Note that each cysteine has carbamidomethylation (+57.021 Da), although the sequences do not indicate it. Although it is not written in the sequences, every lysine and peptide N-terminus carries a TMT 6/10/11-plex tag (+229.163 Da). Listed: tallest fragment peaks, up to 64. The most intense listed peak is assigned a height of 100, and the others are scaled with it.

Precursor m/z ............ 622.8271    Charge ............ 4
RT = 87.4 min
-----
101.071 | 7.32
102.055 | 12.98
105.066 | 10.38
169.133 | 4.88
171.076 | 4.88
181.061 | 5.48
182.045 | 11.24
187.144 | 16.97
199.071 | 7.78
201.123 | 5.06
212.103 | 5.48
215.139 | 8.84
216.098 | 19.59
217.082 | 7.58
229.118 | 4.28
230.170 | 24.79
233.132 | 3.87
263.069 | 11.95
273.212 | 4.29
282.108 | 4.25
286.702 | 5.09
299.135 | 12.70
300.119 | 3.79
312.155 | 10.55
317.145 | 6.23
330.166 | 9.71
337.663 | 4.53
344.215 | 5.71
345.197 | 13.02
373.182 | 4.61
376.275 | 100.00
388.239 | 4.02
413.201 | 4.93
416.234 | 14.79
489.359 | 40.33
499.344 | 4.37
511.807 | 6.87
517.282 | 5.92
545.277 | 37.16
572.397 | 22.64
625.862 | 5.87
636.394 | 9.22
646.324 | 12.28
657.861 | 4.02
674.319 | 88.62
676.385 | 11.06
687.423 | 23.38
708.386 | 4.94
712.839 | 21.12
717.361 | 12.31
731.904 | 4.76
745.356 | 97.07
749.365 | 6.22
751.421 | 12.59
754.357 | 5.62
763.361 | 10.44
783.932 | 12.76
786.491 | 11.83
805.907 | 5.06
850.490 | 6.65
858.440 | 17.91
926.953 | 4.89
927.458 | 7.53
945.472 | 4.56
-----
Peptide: DAEEAISQTIDTIVDM(ox)IK with a sodium ion in place of a proton (+21.982 Da); the site is not settled, probability 0.90
Protein's organism: Homo sapiens
Peak identities: 101.071 [imm Q] | 102.055 [imm E] | 187.144 [int(TI-CO)] | 201.123 [int(IS)] | 215.139 [int(TI)] | 216.098 [int(SQ)] | 230.170 [whole tag] | 263.069 [int(DM(ox))] | 299.135 [int(SQT-H2O)] | 317.145 [int(SQT)] | 345.197 [b1] | 376.275 [y1] | 388.239 [a2] | 416.234 [b2] | 489.359 [y2] | 517.282 [a3] | 545.277 [b3] | 572.397 [y3-CH4SO] | 625.862 [y9-CH4SO^2+] | 636.394 [y3] | 646.324 [a4] | 657.861 [y9^2+] | 674.319 [b4] | 676.385 [y10-CH4SO^2+] | 687.423 [y4-CH4SO] | 708.386 [y10^2+] | 717.361 [a5] | 745.356 [b5] | 751.421 [y4] | 786.491 [y5-CH4SO] | 850.490 [y5] | 858.440 [b6] | 927.458 [b7-H2O] | 945.472 [b7]

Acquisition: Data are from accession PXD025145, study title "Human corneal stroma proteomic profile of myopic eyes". Source organism: Homo sapiens. Sample details: run type: fraction series; material: corneal stroma tissue (surgical lenticule); clinical group: myopia; tmt channels: low myopia (3 pools) and high myopia (3 pools); fraction: fraction 8. Digestion: trypsin. Mass spectrometer Q Exactive, fragmentation HCD.